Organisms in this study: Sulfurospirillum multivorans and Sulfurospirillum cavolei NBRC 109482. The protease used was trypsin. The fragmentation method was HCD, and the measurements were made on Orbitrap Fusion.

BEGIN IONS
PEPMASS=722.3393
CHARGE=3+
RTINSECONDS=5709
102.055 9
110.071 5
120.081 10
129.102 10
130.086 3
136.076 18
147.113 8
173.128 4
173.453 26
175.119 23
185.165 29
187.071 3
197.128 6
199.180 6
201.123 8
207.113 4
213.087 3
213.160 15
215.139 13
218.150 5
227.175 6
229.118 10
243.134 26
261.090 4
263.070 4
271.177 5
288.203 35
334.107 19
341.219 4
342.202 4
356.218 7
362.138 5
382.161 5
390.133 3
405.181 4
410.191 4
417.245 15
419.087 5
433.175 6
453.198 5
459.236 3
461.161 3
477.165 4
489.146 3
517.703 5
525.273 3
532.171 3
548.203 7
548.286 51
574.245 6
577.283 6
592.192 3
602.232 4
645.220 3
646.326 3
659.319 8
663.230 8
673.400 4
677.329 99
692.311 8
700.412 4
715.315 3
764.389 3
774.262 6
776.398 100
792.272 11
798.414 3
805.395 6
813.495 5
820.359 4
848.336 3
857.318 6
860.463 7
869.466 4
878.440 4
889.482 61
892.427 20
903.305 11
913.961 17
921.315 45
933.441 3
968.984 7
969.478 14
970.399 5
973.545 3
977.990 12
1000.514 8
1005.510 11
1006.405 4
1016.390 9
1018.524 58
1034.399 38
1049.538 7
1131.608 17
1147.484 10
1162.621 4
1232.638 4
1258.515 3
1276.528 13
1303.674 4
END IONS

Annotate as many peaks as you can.
175.119 = y1 | 288.203 = y2 | 417.245 = y3 | 548.286 = y4 | 677.329 = y5 | 776.398 = y6 | 889.482 = y7 | 1018.524 = y8 | 1131.608 = y9 | 187.071 = b2 | 334.107 = b3 | 433.175 = b4 | 548.203 = b5 | 663.230 = b6 | 792.272 = b7 | 921.315 = b8 | 1034.399 = b9 | 1147.484 = b10 | 1276.528 = b11 | 271.177 = y2-17 | 659.319 = y5-18 | 1000.514 = y8-18 | 645.220 = b6-18 | 774.262 = b7-18 | 857.318 = b8-64 | 903.305 = b8-18 | 970.399 = b9-64 | 1016.390 = b9-18 | 1258.515 = b11-18 | 405.181 = a4 | 1006.405 = a9 | 199.180 = internal LL-28 | 201.123 = internal VE-28 | 215.139 = internal EL-28 | 227.175 = internal LL | 229.118 = internal VE | 243.134 = internal EL | 261.090 = internal EM | 263.070 = internal DM(+15.99) | 342.202 = internal ELV | 356.218 = internal ELL | 362.138 = internal DM(+15.99)V | 390.133 = internal EME | 477.165 = internal DM(+15.99)VD | 489.146 = internal DDEE | 102.055 = imm(E)

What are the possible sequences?
ADM(+15.99)VDDEELLELVEMEIR [99%]
Further peaks fit a co-eluting peptide: LVQAEVSHANILSIDTEEAK, 3+, precursor 723.05. Ions: 147.113 = y1 | 213.160 = b2 | 218.150 = y2 | 341.219 = b3 | 577.283 = y5 | 692.311 = y6 | 805.395 = y7 | 892.427 = y8 | 1005.510 = y9 | 1049.538 = b10 | 1162.621 = b11 | 1232.638 = y11 | 1303.674 = y12